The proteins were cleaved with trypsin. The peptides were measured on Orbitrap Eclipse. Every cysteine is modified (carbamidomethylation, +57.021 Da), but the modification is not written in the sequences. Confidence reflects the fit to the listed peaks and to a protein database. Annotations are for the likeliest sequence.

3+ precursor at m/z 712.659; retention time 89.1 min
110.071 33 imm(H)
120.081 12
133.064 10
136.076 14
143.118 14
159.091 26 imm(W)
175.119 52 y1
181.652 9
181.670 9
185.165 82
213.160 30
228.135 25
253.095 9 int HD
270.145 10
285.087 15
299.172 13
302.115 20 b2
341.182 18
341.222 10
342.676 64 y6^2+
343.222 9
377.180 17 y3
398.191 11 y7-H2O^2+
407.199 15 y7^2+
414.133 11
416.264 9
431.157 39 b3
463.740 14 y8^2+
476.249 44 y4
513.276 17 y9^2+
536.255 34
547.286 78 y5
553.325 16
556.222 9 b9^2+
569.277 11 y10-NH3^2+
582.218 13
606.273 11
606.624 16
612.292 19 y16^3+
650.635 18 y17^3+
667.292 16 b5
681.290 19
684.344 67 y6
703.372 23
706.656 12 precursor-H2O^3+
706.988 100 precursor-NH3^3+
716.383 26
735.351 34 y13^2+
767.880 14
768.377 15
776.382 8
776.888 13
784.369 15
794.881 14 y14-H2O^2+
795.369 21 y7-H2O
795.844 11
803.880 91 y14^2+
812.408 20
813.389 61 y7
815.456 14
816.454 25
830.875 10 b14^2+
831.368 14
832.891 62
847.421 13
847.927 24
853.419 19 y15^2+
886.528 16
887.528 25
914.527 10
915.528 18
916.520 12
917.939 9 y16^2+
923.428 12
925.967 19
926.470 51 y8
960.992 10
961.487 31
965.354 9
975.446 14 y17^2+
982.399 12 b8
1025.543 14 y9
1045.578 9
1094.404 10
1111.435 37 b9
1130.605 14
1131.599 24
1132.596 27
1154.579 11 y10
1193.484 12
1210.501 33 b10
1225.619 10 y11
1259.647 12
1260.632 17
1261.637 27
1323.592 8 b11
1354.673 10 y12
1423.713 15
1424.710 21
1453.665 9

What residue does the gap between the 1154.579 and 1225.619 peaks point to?
The two peaks differ by 71.040; this matches alanine (A), residue mass 71.037.

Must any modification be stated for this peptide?
No.

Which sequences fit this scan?
1. WDEVHDEAEVLEHAVSDR | almost certain, 99%
Probable co-eluting peptide: LVAGVAAQYESEVVYHQIR (3+, m/z 711.38): b2 213.160, b4 341.222, y3 416.264, y4 553.325, y5 716.383, y6 815.456, y7 914.527, y9 1130.605, y10 1259.647